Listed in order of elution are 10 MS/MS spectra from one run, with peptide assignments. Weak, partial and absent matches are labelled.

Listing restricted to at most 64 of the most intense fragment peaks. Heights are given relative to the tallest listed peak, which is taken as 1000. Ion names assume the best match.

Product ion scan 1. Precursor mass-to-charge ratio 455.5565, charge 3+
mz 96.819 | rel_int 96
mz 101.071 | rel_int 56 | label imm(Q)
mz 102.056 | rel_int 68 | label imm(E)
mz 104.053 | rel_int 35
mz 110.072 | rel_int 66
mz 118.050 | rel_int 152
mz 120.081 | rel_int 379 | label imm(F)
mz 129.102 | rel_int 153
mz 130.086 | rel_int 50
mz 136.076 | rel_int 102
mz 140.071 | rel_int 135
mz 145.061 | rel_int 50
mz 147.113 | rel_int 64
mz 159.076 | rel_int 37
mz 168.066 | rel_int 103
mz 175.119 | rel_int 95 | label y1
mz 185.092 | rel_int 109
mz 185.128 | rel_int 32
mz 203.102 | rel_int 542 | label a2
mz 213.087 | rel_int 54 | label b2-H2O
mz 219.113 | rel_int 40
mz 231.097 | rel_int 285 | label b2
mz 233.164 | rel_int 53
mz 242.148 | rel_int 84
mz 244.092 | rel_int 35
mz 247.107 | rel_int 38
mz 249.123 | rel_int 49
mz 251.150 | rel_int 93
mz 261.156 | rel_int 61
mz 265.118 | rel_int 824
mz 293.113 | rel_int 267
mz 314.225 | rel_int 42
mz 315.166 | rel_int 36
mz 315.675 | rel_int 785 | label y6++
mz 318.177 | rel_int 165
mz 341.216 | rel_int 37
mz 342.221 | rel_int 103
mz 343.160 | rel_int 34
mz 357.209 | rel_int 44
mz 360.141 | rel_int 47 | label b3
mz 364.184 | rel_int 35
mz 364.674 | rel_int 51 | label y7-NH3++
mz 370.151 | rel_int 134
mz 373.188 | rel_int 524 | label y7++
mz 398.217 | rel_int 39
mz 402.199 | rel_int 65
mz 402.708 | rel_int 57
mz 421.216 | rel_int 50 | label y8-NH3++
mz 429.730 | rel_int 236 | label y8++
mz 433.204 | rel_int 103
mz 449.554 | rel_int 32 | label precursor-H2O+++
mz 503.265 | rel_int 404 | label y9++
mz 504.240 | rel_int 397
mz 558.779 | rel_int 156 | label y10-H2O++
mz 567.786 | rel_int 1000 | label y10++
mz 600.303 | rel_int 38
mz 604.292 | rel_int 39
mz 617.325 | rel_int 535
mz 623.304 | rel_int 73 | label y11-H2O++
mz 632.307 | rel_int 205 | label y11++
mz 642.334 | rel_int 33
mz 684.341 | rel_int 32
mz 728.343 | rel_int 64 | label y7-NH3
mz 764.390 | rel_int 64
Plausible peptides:
1. TEEFLN[+0.9840]GRGQGR | 98%
Mods: deamidation on N6 | Molecular formula: C56H89N19O21 | Calculated monoisotopic mass: 1363.6480 Da | Intensity explained: 52%

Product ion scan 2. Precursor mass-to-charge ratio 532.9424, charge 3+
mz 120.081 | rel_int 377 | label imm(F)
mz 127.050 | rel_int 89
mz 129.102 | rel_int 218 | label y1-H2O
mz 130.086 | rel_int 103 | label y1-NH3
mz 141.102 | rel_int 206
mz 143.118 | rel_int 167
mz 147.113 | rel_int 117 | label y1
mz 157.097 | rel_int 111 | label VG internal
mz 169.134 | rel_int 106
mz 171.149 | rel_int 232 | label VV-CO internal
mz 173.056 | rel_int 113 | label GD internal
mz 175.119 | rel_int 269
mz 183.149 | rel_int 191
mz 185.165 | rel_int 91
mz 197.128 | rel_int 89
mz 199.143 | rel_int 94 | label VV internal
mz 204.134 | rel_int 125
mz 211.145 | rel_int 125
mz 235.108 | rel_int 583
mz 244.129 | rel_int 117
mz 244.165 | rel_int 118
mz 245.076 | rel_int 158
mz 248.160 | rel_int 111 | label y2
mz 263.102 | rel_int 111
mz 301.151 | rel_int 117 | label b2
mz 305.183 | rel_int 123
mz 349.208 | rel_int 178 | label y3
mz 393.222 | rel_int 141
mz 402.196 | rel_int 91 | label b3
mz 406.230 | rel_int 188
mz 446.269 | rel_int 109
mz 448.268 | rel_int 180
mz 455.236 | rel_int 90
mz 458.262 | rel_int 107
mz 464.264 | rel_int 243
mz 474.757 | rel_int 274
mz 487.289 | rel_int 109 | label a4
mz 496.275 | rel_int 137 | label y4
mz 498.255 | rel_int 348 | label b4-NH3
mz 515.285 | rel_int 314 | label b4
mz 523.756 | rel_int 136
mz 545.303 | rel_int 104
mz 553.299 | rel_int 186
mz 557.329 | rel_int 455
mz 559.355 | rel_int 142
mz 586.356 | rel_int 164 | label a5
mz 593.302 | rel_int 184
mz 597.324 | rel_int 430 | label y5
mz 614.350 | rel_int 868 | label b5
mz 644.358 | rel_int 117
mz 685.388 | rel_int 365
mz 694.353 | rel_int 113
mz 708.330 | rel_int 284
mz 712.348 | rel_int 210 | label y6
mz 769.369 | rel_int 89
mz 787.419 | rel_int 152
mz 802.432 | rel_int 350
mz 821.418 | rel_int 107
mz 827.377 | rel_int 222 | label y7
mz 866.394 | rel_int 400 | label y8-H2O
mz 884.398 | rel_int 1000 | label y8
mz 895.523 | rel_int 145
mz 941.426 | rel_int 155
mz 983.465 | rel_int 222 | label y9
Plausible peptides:
1. [+57.0215]-KDTLVVGDDTFTTK | 60%
2. KD[+57.0215]TLVVGDDTFTTK | 10%
3. K[+57.0215]DTLVVGDDTFTTK | 5%
The fragments leave the site open.

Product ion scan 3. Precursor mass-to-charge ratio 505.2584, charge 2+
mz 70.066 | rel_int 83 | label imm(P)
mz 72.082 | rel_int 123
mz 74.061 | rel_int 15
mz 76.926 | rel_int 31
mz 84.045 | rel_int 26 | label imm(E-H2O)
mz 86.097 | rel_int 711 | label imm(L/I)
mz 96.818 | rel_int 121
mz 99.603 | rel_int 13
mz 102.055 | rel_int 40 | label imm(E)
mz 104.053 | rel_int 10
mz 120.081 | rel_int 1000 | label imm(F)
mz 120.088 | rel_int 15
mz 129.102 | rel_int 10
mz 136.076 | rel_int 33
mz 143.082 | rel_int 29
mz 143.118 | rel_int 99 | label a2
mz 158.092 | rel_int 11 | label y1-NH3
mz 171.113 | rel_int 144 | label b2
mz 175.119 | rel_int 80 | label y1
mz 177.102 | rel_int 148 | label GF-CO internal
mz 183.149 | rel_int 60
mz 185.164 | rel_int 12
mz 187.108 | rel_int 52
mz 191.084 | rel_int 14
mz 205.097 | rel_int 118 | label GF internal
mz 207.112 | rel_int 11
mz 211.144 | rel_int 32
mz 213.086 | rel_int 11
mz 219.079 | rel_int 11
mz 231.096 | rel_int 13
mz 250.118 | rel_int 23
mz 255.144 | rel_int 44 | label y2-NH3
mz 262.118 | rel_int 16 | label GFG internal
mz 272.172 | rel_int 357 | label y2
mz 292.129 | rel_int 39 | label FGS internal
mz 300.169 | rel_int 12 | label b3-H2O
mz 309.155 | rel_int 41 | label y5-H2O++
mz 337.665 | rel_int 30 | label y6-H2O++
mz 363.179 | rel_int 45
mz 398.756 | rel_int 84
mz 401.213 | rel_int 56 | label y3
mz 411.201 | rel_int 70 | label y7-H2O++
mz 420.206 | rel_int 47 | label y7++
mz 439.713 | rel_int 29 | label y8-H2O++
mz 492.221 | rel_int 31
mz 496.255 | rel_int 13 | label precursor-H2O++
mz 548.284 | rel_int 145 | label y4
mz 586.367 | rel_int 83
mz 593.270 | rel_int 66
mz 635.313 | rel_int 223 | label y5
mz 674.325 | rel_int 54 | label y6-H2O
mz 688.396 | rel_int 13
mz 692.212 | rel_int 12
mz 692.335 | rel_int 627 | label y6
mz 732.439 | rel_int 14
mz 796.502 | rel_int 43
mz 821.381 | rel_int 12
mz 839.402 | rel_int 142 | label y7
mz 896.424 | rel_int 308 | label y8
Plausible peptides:
1. LGFGSFEPR | 99%
Mods: none | Molecular formula: C47H68N12O13 | Calculated monoisotopic mass: 1008.5029 Da | Intensity explained: 82%

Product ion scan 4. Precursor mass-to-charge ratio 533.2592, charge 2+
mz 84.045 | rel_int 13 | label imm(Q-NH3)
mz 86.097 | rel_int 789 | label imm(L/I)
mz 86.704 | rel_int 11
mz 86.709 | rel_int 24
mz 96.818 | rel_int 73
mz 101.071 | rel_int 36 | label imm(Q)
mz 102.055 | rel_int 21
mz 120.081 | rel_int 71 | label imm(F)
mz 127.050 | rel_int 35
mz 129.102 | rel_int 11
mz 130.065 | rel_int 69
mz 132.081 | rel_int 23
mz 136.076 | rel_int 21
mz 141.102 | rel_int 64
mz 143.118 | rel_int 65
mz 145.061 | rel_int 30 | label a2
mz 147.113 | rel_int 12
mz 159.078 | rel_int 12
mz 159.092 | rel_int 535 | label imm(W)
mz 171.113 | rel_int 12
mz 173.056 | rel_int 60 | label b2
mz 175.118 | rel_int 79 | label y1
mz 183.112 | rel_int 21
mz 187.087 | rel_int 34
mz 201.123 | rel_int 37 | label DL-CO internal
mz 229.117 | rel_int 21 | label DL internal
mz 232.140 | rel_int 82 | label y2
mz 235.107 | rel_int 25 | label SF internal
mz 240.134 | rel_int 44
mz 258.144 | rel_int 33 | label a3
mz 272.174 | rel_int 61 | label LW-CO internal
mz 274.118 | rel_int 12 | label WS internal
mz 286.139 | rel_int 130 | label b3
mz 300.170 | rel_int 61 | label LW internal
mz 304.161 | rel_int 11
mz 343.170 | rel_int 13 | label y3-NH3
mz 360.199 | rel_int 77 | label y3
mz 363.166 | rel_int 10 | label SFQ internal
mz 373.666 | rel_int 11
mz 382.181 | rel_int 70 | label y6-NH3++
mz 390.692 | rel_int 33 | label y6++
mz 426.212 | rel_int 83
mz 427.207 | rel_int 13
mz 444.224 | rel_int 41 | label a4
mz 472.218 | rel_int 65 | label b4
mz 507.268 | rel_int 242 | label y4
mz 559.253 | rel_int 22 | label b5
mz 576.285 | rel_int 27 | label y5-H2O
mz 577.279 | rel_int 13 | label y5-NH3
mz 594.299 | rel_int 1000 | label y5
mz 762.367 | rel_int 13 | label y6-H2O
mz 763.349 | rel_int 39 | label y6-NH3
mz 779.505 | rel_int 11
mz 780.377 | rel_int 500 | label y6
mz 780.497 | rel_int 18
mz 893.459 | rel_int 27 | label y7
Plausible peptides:
1. GDLWSFQGR | 99%
Mods: none | Molecular formula: C48H68N14O14 | Calculated monoisotopic mass: 1064.5039 Da | Intensity explained: 86%

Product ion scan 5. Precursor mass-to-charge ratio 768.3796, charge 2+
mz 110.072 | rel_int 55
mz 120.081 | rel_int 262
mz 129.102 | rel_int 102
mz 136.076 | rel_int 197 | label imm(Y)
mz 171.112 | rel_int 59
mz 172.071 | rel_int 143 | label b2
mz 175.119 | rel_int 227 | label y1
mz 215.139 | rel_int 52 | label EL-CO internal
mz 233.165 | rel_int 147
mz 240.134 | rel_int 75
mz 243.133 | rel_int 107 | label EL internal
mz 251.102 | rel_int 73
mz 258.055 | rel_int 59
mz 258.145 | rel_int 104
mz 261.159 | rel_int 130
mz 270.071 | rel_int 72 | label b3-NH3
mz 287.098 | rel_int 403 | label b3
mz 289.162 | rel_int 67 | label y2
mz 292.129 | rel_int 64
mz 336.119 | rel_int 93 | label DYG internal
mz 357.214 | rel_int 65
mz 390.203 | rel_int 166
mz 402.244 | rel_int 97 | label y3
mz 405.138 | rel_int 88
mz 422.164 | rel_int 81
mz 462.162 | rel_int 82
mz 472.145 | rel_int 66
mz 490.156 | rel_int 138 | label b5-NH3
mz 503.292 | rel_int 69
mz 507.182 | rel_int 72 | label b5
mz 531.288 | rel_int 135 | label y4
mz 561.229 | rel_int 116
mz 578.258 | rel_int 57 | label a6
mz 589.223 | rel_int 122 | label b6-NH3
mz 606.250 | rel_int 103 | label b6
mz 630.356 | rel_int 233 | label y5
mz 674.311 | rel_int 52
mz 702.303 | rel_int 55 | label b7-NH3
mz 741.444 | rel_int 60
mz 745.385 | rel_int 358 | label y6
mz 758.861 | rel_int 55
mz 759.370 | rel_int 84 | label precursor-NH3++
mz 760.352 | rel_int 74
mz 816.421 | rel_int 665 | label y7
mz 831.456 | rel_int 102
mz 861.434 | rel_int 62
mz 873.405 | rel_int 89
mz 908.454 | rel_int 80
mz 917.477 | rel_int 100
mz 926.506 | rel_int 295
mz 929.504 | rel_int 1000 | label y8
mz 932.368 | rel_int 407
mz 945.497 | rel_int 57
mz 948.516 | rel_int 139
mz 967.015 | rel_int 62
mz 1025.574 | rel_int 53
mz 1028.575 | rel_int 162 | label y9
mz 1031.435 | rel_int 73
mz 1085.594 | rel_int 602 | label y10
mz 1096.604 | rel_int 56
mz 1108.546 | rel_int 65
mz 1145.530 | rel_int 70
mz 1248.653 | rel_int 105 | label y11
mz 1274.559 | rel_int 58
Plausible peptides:
1. GNDYGVLADVELNR as its M+1 isotope | 99%
Mods: none | Molecular formula: C65H103N19O24 | Calculated monoisotopic mass: 1533.7423 Da | Intensity explained: 58%

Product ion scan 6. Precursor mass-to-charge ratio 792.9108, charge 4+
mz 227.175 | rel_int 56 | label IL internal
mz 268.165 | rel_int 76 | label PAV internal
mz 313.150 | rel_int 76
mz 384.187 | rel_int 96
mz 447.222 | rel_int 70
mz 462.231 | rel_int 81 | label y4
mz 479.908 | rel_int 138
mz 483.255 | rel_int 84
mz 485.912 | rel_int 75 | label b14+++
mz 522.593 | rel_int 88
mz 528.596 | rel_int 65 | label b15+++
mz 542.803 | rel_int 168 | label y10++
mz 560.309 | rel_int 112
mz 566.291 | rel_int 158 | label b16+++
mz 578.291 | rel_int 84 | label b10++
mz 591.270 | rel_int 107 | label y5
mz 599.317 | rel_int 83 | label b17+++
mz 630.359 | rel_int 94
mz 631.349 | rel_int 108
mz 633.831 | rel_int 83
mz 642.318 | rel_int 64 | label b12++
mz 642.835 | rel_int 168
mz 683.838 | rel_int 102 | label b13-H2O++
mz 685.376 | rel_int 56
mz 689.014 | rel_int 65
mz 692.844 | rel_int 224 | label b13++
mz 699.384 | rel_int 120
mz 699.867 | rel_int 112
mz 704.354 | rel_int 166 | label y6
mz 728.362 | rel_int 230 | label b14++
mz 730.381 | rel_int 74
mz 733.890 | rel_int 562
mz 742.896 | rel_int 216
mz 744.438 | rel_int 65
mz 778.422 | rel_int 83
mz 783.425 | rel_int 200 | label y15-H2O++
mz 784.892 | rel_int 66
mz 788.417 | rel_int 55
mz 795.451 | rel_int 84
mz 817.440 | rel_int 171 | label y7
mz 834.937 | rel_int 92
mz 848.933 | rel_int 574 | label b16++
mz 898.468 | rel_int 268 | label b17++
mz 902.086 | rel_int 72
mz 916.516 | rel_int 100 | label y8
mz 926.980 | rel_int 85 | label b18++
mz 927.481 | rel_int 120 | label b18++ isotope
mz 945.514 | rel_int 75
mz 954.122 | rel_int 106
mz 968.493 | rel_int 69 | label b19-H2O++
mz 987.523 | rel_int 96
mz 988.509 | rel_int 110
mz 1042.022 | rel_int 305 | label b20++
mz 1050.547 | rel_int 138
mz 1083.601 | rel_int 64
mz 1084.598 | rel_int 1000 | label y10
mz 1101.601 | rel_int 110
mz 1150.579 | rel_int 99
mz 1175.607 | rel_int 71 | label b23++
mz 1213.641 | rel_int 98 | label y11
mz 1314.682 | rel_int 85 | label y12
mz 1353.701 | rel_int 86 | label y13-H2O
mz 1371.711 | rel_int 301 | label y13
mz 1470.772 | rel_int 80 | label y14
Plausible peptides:
1. RTTERPEAVDAGTAQLVGTEPAVILEEASR as its M+2 isotope | 90%
Mods: none | Molecular formula: C133H224N40O49 | Calculated monoisotopic mass: 3165.6266 Da | Intensity explained: 60%

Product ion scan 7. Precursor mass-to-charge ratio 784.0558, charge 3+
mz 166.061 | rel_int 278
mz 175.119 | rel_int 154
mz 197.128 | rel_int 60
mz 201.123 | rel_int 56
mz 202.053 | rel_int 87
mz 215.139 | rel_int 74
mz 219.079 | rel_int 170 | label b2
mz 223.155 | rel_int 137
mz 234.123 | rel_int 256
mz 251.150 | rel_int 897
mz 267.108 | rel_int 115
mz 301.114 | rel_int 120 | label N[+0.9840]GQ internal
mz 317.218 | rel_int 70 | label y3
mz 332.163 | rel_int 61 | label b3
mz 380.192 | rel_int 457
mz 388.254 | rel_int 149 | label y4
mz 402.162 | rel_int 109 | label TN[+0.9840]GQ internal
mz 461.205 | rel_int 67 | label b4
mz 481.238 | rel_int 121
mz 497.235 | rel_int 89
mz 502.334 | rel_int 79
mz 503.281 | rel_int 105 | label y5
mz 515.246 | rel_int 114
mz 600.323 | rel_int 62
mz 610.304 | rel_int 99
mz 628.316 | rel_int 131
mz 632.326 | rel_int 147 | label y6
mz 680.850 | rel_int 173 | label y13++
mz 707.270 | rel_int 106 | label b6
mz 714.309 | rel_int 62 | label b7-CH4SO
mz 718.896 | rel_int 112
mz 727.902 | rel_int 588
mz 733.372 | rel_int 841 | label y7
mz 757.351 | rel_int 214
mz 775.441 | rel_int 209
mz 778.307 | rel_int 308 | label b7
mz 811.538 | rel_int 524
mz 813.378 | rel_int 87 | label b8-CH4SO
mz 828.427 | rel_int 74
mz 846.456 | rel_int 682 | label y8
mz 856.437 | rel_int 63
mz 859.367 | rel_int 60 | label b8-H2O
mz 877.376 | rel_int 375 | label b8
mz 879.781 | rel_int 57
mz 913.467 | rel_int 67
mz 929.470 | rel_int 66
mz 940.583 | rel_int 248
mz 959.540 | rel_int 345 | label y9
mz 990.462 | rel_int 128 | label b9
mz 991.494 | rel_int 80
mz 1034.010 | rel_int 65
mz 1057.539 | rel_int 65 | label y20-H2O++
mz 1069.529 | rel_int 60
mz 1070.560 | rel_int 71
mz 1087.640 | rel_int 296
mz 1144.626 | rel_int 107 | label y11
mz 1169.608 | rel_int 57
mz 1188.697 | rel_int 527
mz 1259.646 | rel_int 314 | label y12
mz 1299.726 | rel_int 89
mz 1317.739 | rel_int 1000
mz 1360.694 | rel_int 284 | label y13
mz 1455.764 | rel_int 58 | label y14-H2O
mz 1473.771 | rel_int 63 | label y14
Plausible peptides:
1. AM[+15.9949]LEDMAVLTN[+0.9840]GQLITEDAGLK | 98%
Mods: oxidation on M2 and deamidation on N11 | Molecular formula: C99H168N24O37S2 | Calculated monoisotopic mass: 2349.1444 Da | Intensity explained: 40%

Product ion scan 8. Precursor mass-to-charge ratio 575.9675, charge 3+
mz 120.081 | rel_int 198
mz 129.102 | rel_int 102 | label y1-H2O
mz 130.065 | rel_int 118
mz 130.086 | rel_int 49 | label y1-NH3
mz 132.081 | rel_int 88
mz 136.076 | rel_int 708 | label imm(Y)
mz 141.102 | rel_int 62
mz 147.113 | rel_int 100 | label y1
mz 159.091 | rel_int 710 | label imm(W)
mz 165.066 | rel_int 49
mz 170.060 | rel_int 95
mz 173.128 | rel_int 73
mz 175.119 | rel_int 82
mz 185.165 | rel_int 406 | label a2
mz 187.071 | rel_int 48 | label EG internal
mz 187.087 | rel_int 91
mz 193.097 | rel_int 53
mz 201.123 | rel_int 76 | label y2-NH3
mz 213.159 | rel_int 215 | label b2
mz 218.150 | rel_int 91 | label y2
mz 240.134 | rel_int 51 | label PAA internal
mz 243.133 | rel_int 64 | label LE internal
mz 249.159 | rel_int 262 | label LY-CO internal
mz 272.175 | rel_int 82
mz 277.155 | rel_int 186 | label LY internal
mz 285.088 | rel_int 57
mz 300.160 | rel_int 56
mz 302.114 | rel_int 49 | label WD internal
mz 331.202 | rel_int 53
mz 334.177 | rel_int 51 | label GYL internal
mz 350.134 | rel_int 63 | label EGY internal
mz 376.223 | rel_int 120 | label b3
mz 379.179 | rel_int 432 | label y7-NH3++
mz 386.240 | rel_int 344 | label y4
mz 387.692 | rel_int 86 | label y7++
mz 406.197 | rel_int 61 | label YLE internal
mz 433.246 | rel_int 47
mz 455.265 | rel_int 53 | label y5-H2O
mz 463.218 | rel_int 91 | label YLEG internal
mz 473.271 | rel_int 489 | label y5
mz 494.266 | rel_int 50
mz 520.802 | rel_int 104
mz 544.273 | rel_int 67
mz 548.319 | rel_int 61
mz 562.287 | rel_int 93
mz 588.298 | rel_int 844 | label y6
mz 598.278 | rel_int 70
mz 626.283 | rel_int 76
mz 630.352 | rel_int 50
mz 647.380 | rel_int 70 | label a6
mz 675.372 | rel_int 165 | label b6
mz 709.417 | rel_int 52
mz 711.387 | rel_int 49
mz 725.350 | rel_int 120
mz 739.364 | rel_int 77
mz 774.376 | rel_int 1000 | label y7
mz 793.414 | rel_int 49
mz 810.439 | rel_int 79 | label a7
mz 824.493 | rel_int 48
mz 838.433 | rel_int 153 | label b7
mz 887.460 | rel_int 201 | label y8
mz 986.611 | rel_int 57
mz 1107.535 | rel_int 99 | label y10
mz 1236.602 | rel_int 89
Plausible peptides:
1. VLYLEGYLWDSPAAK as its M+1 isotope | 99%
Mods: none | Molecular formula: C83H121N17O23 | Calculated monoisotopic mass: 1723.8821 Da | Intensity explained: 76%

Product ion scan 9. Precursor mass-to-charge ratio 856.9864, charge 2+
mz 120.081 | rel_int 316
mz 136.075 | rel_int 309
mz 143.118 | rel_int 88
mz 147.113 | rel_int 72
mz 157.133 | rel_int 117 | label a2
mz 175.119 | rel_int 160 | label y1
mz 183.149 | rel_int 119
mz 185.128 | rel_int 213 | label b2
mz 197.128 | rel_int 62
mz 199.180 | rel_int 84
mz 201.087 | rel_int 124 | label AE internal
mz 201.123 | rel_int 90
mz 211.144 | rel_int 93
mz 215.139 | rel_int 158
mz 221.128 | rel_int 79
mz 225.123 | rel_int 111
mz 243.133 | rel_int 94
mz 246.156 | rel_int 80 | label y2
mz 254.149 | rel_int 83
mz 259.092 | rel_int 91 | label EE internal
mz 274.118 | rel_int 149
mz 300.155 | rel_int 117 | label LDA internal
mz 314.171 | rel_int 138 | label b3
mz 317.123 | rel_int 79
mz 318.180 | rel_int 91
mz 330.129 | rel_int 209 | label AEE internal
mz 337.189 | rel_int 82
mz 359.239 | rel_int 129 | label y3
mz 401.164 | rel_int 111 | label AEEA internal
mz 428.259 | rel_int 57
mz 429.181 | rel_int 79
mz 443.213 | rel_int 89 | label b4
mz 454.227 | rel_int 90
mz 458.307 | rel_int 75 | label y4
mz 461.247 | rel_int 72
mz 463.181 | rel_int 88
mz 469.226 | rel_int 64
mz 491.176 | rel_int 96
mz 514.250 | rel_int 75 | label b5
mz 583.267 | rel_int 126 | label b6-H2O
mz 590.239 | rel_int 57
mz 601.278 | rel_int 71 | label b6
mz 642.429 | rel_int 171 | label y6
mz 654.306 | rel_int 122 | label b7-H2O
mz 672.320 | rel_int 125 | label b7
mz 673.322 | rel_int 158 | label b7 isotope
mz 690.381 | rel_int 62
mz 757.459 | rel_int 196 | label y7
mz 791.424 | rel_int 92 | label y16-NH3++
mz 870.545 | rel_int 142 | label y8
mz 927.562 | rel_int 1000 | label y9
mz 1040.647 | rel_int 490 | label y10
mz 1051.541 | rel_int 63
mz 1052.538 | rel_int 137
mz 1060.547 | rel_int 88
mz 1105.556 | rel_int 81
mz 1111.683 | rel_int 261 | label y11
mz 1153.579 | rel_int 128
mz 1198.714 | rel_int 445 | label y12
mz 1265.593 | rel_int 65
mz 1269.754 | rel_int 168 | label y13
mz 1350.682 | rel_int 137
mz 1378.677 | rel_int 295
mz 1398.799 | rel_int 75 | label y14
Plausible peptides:
1. LAEEASALGLDALVLAR as its M+1 isotope | 99%
Mods: none | Molecular formula: C75H130N20O25 | Calculated monoisotopic mass: 1710.9516 Da | Intensity explained: 58%

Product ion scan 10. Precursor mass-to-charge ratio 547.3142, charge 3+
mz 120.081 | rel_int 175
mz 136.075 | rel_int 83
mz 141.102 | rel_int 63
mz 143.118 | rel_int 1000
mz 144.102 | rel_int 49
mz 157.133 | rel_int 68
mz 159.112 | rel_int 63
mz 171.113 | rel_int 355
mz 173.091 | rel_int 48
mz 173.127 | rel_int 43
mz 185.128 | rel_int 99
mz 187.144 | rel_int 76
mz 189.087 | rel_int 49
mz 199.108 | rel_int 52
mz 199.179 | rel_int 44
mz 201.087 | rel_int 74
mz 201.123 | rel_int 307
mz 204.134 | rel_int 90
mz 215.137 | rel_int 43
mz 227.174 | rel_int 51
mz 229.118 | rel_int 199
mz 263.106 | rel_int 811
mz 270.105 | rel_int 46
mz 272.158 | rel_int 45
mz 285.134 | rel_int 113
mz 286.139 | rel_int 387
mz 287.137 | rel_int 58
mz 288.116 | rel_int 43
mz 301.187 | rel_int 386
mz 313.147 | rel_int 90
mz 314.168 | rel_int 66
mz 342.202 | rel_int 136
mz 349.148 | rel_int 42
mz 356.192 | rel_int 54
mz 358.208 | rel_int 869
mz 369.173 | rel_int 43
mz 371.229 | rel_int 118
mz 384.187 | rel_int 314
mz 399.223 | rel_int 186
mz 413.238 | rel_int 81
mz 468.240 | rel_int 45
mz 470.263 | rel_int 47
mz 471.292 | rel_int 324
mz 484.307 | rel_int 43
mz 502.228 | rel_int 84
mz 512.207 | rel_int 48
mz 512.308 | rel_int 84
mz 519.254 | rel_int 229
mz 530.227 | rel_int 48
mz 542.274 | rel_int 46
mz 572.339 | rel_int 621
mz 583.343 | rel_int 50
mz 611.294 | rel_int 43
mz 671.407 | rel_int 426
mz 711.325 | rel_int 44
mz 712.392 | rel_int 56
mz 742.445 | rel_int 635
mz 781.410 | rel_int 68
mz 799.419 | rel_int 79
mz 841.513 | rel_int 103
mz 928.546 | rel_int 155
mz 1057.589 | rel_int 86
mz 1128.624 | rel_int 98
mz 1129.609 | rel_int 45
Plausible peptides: unassigned

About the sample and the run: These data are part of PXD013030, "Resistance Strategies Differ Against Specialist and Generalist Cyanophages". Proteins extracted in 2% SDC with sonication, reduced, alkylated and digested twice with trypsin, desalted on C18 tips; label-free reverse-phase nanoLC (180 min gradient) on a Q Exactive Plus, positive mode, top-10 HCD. The sample: organism: Synechococcus; treatment: uninfected. The proteins had been digested by trypsin. Fragmentation | HCD.